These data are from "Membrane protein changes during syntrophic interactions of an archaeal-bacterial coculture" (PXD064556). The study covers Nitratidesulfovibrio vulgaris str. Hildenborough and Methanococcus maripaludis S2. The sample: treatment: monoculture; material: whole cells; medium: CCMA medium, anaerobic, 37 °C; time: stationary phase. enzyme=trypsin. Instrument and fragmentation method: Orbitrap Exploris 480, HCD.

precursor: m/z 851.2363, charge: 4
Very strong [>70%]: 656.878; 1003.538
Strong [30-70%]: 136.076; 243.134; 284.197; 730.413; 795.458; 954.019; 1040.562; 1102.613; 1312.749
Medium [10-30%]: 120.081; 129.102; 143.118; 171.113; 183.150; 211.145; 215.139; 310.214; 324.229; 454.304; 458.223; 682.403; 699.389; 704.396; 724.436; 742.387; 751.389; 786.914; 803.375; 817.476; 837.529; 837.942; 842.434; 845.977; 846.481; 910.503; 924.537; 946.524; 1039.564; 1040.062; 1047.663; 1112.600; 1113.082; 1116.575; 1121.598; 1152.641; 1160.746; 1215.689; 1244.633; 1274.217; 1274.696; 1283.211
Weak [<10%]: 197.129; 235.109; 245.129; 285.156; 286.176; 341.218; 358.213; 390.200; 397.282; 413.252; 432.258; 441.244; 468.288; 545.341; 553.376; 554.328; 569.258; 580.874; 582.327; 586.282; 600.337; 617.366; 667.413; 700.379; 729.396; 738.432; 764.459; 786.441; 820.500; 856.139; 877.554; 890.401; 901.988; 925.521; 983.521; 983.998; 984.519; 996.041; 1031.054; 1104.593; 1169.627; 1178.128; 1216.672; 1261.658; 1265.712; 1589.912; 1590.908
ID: AVLLGVNGIPLIYATSETPLNLIDEIHIREK
P(correct): 99%
Lower-ranked matches: n/a
Formula: C155H257N39O46 | Calculated monoisotopic mass: 3400.8970 Da | Mass error: +5.6 ppm | Explained intensity: 43% | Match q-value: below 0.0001 | Protein's organism: Methanococcus maripaludis | Order not shown by the fragments: A1-V2, P10-L11, A14-T15, P19-N21, E25-I26, R29-K31
Identified fragments: 795.458 [y13++]; 136.076 [imm. Y]; 1040.562 [y18++ M+1]; 284.197 [b3]; 954.019 [y16++]; 846.481 [y14++ M+1]; 1121.598 [y19++]; 1040.062 [y18++]; 837.529 [b9]; 845.977 [y14++]; 171.113 [b2]; 1274.696 [y22-NH3++]; 910.503 [y15++]; 1283.211 [y22++]; 143.118 [a2]; 1113.082 [y19-NH3++]; 682.403 [y5]; 924.537 [y7]; 129.102 [y1-H2O]; 1274.217 [y22-H2O++]; 1039.564 [y8]; 1047.663 [b11]; 1152.641 [y9]; 324.229 [int(IPL)]; 724.436 [b8]; 1160.746 [b12]; 1112.600 [y19-H2O++]; 454.304 [b5]; 1590.908 [y13 M+1]; 432.258 [y3]; 996.041 [y17-NH3++]; 1265.712 [y10]; 1589.912 [y13]; 1031.054 [y18-H2O++]; 667.413 [b7]; 901.988 [y15-NH3++]; 285.156 [int(NGI)]; 553.376 [b6]; 397.282 [b4]; 545.341 [y4]; 1178.128 [y20++]; 1169.627 [y20-NH3++]; 786.441 [y13-H2O++]; 820.500 [b9-NH3]; 341.218 [int(LNL)]
Another precursor seems to contribute: EIFPIVGELSSEIIR/2 at m/z 851.48, with 243.134 [b2]; 600.337 [b5]; 617.366 [y5]; 704.396 [y6]; 817.476 [y7]; 946.524 [y8]; 1102.613 [y10]; 1312.749 [y12]